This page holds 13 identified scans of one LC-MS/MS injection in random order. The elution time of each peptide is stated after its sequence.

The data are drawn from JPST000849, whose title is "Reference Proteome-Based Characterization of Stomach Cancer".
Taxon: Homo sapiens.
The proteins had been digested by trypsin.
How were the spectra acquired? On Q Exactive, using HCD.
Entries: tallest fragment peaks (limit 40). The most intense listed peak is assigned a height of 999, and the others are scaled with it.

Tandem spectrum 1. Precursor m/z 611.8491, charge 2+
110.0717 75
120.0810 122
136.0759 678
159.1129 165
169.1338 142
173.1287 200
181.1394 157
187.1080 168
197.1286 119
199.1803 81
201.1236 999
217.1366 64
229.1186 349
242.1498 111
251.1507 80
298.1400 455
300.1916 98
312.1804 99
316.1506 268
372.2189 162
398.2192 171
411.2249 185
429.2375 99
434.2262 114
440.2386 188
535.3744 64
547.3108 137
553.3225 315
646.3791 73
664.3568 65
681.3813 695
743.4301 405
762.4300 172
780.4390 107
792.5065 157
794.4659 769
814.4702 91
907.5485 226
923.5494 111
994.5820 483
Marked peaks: 181.1394 -> y(1), 201.1236 -> a(2), 229.1186 -> b(2), 242.1498 -> int LQ, 298.1400 -> b(3)-H2O, 312.1804 -> y(2), 316.1506 -> b(3), 411.2249 -> b(4)-H2O, 429.2375 -> b(4), 440.2386 -> y(3), 553.3225 -> y(4), 664.3568 -> y(5)-NH3, 681.3813 -> y(5), 794.4659 -> y(6), 907.5485 -> y(7), 994.5820 -> y(8)
Top hit: DLSLLQIQMR(+6)
Confidence: secure
Lower-ranked matches: none in contention
Elution time: 90.1 minutes

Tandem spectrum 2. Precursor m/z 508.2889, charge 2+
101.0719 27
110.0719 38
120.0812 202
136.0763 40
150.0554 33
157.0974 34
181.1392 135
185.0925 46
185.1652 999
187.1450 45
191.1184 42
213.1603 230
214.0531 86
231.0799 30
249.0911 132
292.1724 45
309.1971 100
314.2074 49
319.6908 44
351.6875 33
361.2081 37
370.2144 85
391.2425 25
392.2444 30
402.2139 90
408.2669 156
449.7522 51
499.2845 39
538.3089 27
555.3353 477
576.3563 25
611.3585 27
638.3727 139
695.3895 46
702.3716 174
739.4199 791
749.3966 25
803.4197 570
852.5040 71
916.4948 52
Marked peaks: 101.0719 -> imm Q, 120.0812 -> imm F, 181.1392 -> y(1), 185.1652 -> a(2), 213.1603 -> b(2), 231.0799 -> int TM(ox)-H2O, 249.0911 -> int TM(ox), 292.1724 -> y(2)-NH3, 309.1971 -> y(2), 314.2074 -> b(3), 319.6908 -> y(5)-CH4SO++, 351.6875 -> y(5)++, 370.2144 -> y(6)-CH4SO++, 391.2425 -> y(3)-NH3, 402.2139 -> y(6)++, 408.2669 -> y(3), 449.7522 -> y(7)-H2O++, 499.2845 -> prec-H2O++, 538.3089 -> y(4)-NH3, 555.3353 -> y(4), 638.3727 -> y(5)-CH4SO, 702.3716 -> y(5), 739.4199 -> y(6)-CH4SO, 803.4197 -> y(6), 852.5040 -> y(7)-CH4SO, 916.4948 -> y(7)
Top hit: VITM(ox)FVQR(+6)
Confidence: secure
Lower-ranked matches: none in contention
Elution time: 44.5 minutes

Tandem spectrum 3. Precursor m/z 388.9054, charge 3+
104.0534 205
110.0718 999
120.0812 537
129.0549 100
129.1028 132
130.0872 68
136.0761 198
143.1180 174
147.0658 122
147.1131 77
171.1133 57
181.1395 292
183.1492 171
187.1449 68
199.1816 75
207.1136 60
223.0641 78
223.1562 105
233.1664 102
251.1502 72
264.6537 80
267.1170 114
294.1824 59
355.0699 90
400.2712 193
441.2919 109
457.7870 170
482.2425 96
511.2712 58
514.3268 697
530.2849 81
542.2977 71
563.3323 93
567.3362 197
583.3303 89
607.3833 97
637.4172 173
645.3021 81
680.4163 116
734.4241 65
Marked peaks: 110.0718 -> imm H, 120.0812 -> imm F, 181.1395 -> y(1), 223.1562 -> a(2), 251.1502 -> b(2), 264.6537 -> b(4)++, 400.2712 -> y(6)++, 441.2919 -> y(3), 457.7870 -> y(7)++, 511.2712 -> b(4)-NH3, 514.3268 -> y(8)++, 637.4172 -> y(5)
Top hit: HLDR(+6)PVFLR(+6)
Confidence: secure
Lower-ranked matches: none in contention
Elution time: 51.3 minutes

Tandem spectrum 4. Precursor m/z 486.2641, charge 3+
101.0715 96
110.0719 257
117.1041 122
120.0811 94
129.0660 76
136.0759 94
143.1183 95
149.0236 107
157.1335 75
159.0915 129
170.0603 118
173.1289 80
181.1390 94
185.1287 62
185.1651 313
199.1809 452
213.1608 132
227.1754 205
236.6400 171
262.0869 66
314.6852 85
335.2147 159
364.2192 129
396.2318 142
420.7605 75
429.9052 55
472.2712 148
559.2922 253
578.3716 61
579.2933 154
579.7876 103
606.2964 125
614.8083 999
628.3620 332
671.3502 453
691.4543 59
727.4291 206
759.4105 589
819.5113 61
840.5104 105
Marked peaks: 101.0715 -> a(2), 110.0719 -> imm H, 129.0660 -> b(2), 181.1390 -> y(1), 236.6400 -> y(4)++, 314.6852 -> y(6)++, 335.2147 -> y(3), 364.2192 -> y(7)++, 420.7605 -> y(8)++, 472.2712 -> y(4), 628.3620 -> y(6), 727.4291 -> y(7), 840.5104 -> y(8)
Top hit: AGNNM(ox)LLVGVHGPR(+6)
Confidence: secure
Lower-ranked matches: none in contention
Elution time: 46.6 minutes

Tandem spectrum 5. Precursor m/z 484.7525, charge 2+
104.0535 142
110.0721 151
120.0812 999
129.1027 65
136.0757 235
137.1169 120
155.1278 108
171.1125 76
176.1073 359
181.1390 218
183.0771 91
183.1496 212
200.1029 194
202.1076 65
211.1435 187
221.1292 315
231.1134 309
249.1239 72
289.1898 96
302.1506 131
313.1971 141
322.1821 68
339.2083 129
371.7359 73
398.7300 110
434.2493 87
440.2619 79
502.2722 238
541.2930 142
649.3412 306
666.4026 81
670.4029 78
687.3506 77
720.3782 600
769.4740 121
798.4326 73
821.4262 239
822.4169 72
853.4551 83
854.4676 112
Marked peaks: 120.0812 -> imm F, 136.0757 -> imm Y, 181.1390 -> y(1), 221.1292 -> a(2), 231.1134 -> b(2)-H2O, 249.1239 -> b(2), 302.1506 -> b(3)-H2O, 322.1821 -> y(3)-NH3, 339.2083 -> y(3), 502.2722 -> y(4), 649.3412 -> y(5), 720.3782 -> y(6), 821.4262 -> y(7)
Top hit: FTAFYASR(+6)
Confidence: secure
Lower-ranked matches: none in contention
Elution time: 51.3 minutes

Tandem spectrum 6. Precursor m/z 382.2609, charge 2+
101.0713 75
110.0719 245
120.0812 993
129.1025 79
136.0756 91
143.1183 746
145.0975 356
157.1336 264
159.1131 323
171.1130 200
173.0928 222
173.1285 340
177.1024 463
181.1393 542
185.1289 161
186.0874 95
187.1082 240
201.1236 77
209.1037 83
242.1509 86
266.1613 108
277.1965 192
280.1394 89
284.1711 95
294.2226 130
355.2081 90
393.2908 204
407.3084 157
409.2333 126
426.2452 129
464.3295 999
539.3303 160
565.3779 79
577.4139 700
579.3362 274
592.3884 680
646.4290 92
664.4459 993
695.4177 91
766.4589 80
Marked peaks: 143.1183 -> int AV-CO, 157.1336 -> int IA-CO, 159.1131 -> a(2), 171.1130 -> int AV, 173.1285 -> int SI-CO, 181.1393 -> y(1), 185.1289 -> int IA, 187.1082 -> b(2), 201.1236 -> int SI, 277.1965 -> y(2)-NH3, 294.2226 -> y(2), 393.2908 -> y(3), 464.3295 -> y(4), 577.4139 -> y(5), 646.4290 -> y(6)-H2O, 664.4459 -> y(6)
Top hit: VSIAVLR(+6)
Confidence: secure
Lower-ranked matches: none in contention
Elution time: 52.5 minutes

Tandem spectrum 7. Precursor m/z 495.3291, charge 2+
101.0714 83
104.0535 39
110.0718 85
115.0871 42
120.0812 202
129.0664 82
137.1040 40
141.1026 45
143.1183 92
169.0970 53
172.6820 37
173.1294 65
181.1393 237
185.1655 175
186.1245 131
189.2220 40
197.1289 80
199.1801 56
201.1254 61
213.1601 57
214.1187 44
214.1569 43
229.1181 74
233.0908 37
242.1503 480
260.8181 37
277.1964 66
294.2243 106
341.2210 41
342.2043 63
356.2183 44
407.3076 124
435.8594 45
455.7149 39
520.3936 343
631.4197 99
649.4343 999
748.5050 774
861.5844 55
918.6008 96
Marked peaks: 101.0714 -> a(2), 129.0664 -> b(2), 181.1393 -> y(1), 185.1655 -> int LV-CO, 201.1254 -> int VE-CO, 213.1601 -> int LV, 214.1569 -> a(3), 229.1181 -> int VE, 242.1503 -> b(3), 277.1964 -> y(2)-NH3, 294.2243 -> y(2), 341.2210 -> b(4), 342.2043 -> int LVE, 356.2183 -> int ELL, 407.3076 -> y(3), 520.3936 -> y(4), 631.4197 -> y(5)-H2O, 649.4343 -> y(5), 748.5050 -> y(6), 861.5844 -> y(7), 918.6008 -> y(8)
Top hit: AGLVELLLR(+6)
Confidence: secure
Lower-ranked matches: none in contention
Elution time: 94.2 minutes

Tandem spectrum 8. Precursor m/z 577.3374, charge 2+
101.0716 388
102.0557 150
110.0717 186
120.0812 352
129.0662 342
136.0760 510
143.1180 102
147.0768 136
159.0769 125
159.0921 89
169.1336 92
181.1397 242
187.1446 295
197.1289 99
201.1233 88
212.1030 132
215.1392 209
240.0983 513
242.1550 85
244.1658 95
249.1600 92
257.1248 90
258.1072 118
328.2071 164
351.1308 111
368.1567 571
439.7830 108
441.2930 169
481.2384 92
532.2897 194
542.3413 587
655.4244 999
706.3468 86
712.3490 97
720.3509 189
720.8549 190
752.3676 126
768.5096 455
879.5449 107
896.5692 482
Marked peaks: 101.0716 -> imm Q, 102.0557 -> a(1), 120.0812 -> imm F, 181.1397 -> y(1), 187.1446 -> int LT-CO, 197.1289 -> int LT-H2O, 215.1392 -> int LT, 240.0983 -> b(2)-H2O, 257.1248 -> int QQ, 258.1072 -> b(2), 328.2071 -> y(2), 368.1567 -> b(3)-H2O, 439.7830 -> y(7)-H2O++, 441.2930 -> y(3), 481.2384 -> b(4)-H2O, 542.3413 -> y(4), 655.4244 -> y(5), 768.5096 -> y(6), 879.5449 -> y(7)-NH3, 896.5692 -> y(7)
Top hit: EQQILTLFR(+6)
Confidence: secure
Lower-ranked matches: none in contention
Elution time: 88.4 minutes

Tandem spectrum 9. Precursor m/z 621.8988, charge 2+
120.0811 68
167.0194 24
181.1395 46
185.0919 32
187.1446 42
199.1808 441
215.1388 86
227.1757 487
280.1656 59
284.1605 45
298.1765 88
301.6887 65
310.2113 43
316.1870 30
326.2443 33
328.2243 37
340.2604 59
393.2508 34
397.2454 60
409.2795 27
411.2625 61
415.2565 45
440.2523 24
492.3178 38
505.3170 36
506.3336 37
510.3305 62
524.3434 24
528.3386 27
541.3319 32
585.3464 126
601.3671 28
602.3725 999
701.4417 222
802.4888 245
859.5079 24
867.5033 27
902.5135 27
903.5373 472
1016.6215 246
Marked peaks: 181.1395 -> y(1), 187.1446 -> int IT-CO, 199.1808 -> a(2), 215.1388 -> int IT, 227.1757 -> b(2), 280.1656 -> int TVP-H2O, 298.1765 -> int TVP, 301.6887 -> y(5)++, 310.2113 -> int LIT-H2O, 316.1870 -> int ITT, 328.2243 -> int LIT, 340.2604 -> b(3), 415.2565 -> int ITTV, 505.3170 -> y(4), 524.3434 -> b(5)-H2O, 585.3464 -> y(5)-NH3, 602.3725 -> y(5), 701.4417 -> y(6), 802.4888 -> y(7), 903.5373 -> y(8), 1016.6215 -> y(9)
Top hit: ILITTVPPNLR(+6)
Confidence: secure
Lower-ranked matches: none in contention
Elution time: 80.0 minutes

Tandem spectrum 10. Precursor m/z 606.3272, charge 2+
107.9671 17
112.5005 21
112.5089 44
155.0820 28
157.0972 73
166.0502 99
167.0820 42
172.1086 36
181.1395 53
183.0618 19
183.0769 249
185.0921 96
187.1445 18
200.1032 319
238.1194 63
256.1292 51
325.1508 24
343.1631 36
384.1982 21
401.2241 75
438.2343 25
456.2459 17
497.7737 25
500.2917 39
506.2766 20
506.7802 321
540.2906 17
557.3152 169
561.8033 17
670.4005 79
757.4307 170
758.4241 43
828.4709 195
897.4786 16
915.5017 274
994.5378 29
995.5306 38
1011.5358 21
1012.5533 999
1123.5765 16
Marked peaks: 157.0972 -> int GV, 167.0820 -> int PS-H2O, 172.1086 -> a(2), 181.1395 -> y(1), 183.0769 -> b(2)-NH3, 185.0921 -> int PS, 200.1032 -> b(2), 238.1194 -> int PSA-H2O, 256.1292 -> int PSA, 343.1631 -> int PSAS, 384.1982 -> y(3)-NH3, 401.2241 -> y(3), 456.2459 -> int PSASL, 497.7737 -> y(10)-H2O++, 500.2917 -> y(4), 506.7802 -> y(10)++, 540.2906 -> y(5)-NH3, 557.3152 -> y(5), 561.8033 -> y(11)-H2O++, 670.4005 -> y(6), 757.4307 -> y(7), 828.4709 -> y(8), 915.5017 -> y(9), 994.5378 -> y(10)-H2O, 995.5306 -> y(10)-NH3, 1012.5533 -> y(10), 1123.5765 -> y(11)-NH3
Top hit: AQPSASLGVGYR(+6)
Confidence: secure
Lower-ranked matches: none in contention
Elution time: 42.6 minutes

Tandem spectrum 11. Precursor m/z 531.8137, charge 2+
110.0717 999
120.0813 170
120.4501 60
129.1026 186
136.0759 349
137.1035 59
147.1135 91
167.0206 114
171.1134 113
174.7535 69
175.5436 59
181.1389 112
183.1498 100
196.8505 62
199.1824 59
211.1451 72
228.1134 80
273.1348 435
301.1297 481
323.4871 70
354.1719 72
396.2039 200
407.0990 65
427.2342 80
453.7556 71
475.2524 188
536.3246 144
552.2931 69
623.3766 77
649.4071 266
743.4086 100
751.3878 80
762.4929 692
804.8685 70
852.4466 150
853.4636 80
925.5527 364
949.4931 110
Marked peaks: 110.0717 -> imm H, 136.0759 -> imm Y, 171.1134 -> int AV, 181.1389 -> y(1), 273.1348 -> a(2), 301.1297 -> b(2), 396.2039 -> b(3)-H2O, 536.3246 -> y(5), 649.4071 -> y(6), 762.4929 -> y(7), 925.5527 -> y(8)
Top hit: HYLLAAVNR(+6)
Confidence: secure
Lower-ranked matches: none in contention
Elution time: 45.9 minutes

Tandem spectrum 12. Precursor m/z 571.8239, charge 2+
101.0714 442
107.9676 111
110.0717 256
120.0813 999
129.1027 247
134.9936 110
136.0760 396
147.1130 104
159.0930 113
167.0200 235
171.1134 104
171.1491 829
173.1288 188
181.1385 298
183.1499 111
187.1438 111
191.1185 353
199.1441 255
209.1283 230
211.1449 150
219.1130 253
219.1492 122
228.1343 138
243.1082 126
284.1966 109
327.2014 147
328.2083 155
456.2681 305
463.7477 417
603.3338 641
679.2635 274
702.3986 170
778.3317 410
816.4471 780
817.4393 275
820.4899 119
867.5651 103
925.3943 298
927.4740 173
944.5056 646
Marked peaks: 101.0714 -> imm Q, 120.0813 -> imm F, 171.1491 -> a(2), 181.1385 -> y(1), 199.1441 -> b(2), 228.1343 -> int VQ, 243.1082 -> int QN, 327.2014 -> b(3), 328.2083 -> y(2), 456.2681 -> y(3), 603.3338 -> y(4), 702.3986 -> y(5), 816.4471 -> y(6), 927.4740 -> y(7)-NH3, 944.5056 -> y(7)
Top hit: VVQNVFQFR(+6)
Confidence: secure
Lower-ranked matches: none in contention
Elution time: 74.0 minutes

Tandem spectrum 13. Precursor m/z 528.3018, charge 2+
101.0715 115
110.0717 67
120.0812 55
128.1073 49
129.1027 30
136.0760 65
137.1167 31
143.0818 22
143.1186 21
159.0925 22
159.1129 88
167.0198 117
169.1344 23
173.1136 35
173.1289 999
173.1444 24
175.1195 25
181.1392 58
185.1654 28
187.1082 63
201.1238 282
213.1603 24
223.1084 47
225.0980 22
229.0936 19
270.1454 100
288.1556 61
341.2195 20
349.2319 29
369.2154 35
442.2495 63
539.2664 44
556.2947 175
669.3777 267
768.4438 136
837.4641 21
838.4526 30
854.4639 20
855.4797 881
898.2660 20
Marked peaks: 120.0812 -> imm F, 159.1129 -> int VS-CO, 173.1289 -> a(2), 181.1392 -> y(1), 185.1654 -> int VL-CO, 187.1082 -> int VS, 201.1238 -> b(2), 213.1603 -> int VL, 229.0936 -> int NGG, 270.1454 -> b(3)-H2O, 288.1556 -> b(3), 369.2154 -> b(4)-H2O, 442.2495 -> y(4), 539.2664 -> y(5)-NH3, 556.2947 -> y(5), 669.3777 -> y(6), 768.4438 -> y(7), 837.4641 -> y(8)-H2O, 838.4526 -> y(8)-NH3, 855.4797 -> y(8)
Top hit: TVSVLNGGFR(+6)
Confidence: secure
Lower-ranked matches: none in contention
Elution time: 58.3 minutes